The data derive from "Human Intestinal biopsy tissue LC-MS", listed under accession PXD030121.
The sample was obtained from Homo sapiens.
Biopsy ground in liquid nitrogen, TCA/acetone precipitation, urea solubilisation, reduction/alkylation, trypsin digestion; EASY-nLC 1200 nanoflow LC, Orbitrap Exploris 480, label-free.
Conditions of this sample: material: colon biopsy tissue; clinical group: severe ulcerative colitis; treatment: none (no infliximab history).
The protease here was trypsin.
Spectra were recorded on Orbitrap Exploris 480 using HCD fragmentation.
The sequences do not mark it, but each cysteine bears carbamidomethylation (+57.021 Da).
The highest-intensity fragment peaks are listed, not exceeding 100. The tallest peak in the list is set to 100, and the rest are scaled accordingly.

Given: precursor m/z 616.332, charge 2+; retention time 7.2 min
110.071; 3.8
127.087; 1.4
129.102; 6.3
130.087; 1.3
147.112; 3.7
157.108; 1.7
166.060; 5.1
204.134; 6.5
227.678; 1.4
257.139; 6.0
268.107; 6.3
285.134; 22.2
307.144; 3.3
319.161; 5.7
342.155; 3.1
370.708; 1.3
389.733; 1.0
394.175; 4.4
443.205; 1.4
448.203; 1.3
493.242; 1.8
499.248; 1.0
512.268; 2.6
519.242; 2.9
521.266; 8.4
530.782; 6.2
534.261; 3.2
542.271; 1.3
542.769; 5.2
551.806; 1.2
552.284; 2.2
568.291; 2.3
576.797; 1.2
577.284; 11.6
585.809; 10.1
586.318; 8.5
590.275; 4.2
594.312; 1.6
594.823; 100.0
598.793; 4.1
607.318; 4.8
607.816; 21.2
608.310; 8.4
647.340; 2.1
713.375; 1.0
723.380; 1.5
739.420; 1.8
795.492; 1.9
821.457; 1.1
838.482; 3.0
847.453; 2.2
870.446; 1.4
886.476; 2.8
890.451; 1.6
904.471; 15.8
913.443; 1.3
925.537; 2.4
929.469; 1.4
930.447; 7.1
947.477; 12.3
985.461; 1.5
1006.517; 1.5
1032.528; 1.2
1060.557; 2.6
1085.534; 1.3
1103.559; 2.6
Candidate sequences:
* K[Carbamyl]PGASVRVSCK (tentative, 50%)
Ions assigned: 129.102 = y1-H2O, 130.087 = y1-NH3, 147.112 = y1, 307.144 = y2, 394.175 = y3, 493.242 = y4, 530.782 = y10 2+, 607.816 = precursor-NH3 2+, 739.420 = b7, 821.457 = b8-NH3, 838.482 = b8, 1060.557 = y10